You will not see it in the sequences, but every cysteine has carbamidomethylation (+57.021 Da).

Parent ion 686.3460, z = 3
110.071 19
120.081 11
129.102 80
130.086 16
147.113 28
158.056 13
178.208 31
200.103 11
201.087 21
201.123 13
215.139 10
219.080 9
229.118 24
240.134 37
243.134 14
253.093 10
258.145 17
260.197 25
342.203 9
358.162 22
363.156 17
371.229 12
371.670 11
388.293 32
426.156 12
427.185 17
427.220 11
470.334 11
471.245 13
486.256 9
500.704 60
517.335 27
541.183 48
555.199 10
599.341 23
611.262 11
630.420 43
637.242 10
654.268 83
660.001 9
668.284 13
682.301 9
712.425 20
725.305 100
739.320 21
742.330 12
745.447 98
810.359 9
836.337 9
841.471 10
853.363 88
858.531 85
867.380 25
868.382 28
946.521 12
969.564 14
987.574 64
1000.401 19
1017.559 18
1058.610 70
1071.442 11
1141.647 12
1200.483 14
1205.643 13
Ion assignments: y1 +K at 147.11 | y2 +I at 260.20 | y3 +K at 388.29 | y4 +E at 517.34 | y5 +L at 630.42 | y6 +D at 745.45 | y7 +I at 858.53 | y8 +E at 987.57 | y9 +A at 1058.61 | y10 +M(ox) at 1205.64 | y1-H2O at 129.10 | y1-NH3 at 130.09 | y8-H2O at 969.56 | y10-CH4SO at 1141.65 | internal IDL at 342.20 | internal EID at 358.16 | internal LEK at 371.23 | internal EIDL at 471.25 | internal DLEK at 486.26 | imm H at 110.07
Rank 1: (ac)-NMHDLAQM(ox)AEIDLEKIK
ID confidence: tentative, 60%
Also possible: (ac)-NM(ox)HDLAQMAEIDLEKIK, speculative, 30%
Same sequence; the site is what is uncertain.
Neutral mass: 2056.016 Da

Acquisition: This one is from Borreliella burgdorferi. Experimental condition: run type: fraction series; strain: B31-5A4; extract: total proteome, high pH reversed-phase fractionation; fraction: fraction 2.